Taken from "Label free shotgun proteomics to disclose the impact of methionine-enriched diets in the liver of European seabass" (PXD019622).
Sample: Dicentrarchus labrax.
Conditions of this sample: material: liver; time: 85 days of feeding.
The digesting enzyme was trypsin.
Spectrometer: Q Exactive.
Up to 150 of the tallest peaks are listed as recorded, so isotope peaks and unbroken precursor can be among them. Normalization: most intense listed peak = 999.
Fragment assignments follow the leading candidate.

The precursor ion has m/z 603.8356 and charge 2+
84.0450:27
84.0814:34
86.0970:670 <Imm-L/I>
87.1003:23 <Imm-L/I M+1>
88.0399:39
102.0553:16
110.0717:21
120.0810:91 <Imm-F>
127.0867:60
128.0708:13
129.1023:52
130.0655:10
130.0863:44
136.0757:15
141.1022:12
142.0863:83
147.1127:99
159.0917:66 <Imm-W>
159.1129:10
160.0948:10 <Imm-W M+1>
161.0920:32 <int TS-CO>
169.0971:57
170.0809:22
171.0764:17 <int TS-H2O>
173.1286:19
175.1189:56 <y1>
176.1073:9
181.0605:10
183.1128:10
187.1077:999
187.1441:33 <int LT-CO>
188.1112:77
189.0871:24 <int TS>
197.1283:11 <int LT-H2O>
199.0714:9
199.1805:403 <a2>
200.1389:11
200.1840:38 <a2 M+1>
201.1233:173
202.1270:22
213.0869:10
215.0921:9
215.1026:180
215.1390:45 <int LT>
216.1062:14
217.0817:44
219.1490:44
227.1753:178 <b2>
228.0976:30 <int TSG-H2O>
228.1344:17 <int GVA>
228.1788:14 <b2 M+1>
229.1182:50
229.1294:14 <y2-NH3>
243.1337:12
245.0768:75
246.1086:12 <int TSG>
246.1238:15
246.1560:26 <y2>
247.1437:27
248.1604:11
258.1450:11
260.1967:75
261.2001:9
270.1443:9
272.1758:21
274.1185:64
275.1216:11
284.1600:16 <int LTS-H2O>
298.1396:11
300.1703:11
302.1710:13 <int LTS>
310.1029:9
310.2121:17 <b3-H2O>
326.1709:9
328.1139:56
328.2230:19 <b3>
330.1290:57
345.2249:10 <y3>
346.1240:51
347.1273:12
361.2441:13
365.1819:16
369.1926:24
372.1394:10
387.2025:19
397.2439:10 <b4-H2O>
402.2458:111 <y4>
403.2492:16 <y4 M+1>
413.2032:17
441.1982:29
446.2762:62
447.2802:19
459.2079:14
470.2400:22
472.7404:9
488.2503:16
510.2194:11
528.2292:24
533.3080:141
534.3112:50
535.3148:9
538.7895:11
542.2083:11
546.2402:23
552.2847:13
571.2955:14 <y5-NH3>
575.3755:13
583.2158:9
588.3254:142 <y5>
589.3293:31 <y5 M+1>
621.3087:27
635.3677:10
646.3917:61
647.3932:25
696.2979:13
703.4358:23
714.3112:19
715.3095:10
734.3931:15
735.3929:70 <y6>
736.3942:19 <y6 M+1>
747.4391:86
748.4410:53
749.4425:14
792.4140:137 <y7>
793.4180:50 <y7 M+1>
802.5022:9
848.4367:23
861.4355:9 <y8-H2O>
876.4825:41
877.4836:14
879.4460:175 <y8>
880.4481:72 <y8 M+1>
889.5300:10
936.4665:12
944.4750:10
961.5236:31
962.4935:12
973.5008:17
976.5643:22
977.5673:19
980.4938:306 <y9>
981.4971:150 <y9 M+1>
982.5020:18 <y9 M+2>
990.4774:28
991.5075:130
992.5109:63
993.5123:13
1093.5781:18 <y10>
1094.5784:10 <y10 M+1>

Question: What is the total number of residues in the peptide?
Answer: 11 residues long.

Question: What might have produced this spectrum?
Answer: LLTSGFWGVAR (high)
Probable second peptide in the scan: DVDETISWIK, 2+, precursor 603.31. Ions: y1 (147.1127); b2 (215.1026); y2 (260.1967); b3 (330.1290); y3 (446.2762); y4 (533.3080); y5 (646.3917); y6 (747.4391); y7 (876.4825); y8 (991.5075)